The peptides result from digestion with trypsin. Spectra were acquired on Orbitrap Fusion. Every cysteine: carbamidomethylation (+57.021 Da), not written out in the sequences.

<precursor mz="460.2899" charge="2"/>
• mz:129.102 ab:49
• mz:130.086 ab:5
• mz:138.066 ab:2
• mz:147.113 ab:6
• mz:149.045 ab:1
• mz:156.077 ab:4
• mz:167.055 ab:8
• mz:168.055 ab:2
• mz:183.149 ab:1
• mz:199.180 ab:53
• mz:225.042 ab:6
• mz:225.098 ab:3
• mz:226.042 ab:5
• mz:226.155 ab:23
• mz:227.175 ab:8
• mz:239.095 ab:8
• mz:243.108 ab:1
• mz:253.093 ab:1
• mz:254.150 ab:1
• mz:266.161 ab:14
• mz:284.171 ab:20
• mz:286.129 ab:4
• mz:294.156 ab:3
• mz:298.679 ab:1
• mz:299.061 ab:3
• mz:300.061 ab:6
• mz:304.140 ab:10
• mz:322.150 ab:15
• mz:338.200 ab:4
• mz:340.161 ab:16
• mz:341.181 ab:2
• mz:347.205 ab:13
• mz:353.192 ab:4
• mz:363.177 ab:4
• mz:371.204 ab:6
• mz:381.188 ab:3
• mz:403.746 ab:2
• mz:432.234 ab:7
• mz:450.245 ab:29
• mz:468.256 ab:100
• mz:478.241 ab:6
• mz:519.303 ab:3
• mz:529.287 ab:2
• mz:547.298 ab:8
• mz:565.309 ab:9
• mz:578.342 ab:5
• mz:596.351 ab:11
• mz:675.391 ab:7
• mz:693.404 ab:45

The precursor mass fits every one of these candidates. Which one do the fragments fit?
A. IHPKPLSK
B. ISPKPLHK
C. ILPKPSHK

Option: C; peptide: ILPKPSHK.

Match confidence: 0.99
Assignments: y(4) = 468.256, a(2) = 199.180, y(1)-H2O = 129.102, y(6) = 693.404, y(4)-H2O = 450.245, internal PK = 226.155, y(2) = 284.171, internal PSH = 322.150, y(2)-H2O = 266.161, y(6)^2 = 347.205, y(5) = 596.351, internal PSH-H2O = 304.140, internal PKPSH = 547.298, b(2) = 227.175, y(6)-H2O = 675.391, y(3) = 371.204, y(1) = 147.113, y(1)-NH3 = 130.086, y(5)-H2O = 578.342, y(6)-H2O^2 = 338.200, y(3)-H2O = 353.192, internal SH = 225.098, y(7)^2 = 403.746, y(5)^2 = 298.679